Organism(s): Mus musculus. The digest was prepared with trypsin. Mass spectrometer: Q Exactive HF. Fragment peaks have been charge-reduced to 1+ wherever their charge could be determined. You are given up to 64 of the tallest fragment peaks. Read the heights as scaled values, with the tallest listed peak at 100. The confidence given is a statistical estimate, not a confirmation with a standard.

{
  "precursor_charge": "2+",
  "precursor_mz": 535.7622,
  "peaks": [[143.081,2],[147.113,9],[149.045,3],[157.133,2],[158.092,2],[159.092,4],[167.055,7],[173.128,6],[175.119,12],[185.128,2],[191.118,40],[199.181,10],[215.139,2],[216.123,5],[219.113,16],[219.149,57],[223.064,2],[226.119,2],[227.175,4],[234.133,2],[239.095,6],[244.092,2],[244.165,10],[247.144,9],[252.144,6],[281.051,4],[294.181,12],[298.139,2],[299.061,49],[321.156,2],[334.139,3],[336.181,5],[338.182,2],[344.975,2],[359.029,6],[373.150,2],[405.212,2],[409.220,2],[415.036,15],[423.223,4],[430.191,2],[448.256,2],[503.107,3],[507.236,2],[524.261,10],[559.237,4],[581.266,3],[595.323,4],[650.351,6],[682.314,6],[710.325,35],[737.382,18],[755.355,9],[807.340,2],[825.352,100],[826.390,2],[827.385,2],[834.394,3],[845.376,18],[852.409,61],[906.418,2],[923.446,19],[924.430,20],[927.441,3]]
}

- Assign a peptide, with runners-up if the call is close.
  FADSLNEFK (0.99)

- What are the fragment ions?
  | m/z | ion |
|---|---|
| 147.113 | y1+ +K |
| 294.181 | y2+ +F |
| 423.223 | y3+ +E |
| 650.351 | y5+ +LN |
| 737.382 | y6+ +S |
| 852.409 | y7+ +D |
| 923.446 | y8+ +A |
| 219.113 | b2+ +FA |
| 334.139 | b3+ +D |
| 405.212 | y3-H2O+ |
| 834.394 | y7-H2O+ |
| 906.418 | y8-NH3+ |
| 191.118 | a2+ |
| 430.191 | int. DSLN |

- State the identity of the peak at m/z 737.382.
  Identity of m/z 737.382: y6+ - the last 6 residues (SLNEFK), charge 1+.